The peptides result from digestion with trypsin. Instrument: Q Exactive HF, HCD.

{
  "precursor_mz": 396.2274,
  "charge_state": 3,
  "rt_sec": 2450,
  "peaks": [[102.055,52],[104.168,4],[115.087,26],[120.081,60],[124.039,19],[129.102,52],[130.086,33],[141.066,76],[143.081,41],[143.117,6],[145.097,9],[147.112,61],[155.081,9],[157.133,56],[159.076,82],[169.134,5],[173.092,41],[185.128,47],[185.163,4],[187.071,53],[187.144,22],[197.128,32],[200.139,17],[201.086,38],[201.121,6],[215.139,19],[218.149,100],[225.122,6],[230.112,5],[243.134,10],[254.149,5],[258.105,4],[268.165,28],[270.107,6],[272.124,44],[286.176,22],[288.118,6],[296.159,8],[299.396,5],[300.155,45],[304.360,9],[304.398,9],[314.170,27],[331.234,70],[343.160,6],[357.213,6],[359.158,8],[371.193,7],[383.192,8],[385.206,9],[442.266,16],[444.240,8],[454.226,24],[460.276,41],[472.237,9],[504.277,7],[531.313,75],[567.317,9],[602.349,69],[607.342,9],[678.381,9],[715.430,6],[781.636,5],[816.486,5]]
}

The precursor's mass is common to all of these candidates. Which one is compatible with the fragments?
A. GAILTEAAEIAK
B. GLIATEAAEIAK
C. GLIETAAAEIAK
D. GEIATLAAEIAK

GEIATLAAEIAK, choice D.

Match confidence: almost certain
Annotated peaks: 147.112 y1, 218.149 y2, 331.234 y3, 460.276 y4, 531.313 y5, 602.349 y6, 715.430 y7, 816.486 y8, 187.071 b2, 300.155 b3, 371.193 b4, 472.237 b5, 129.102 y1-H2O, 130.086 y1-NH3, 200.139 y2-H2O, 201.121 y2-NH3, 442.266 y4-H2O, 454.226 b5-H2O, 567.317 b6-H2O, 159.076 a2, 115.087 internal-AA-CO, 143.081 internal-AA, 145.097 internal-AT-CO, 155.081 internal-AT-H2O, 157.133 internal-IA-CO, 173.092 internal-AT, 185.128 internal-IA, 187.144 internal-TL-CO, 197.128 internal-TL-H2O, 201.086 internal-AE, 215.139 internal-TL, 225.122 internal-EI-H2O, 243.134 internal-EI, 268.165 internal-IAT-H2O, 272.124 internal-AAE, 286.176 internal-IAT, 296.159 internal-EIA-H2O, 314.170 internal-EIA, 357.213 internal-ATLA, 385.206 internal-LAAE, 102.055 imm E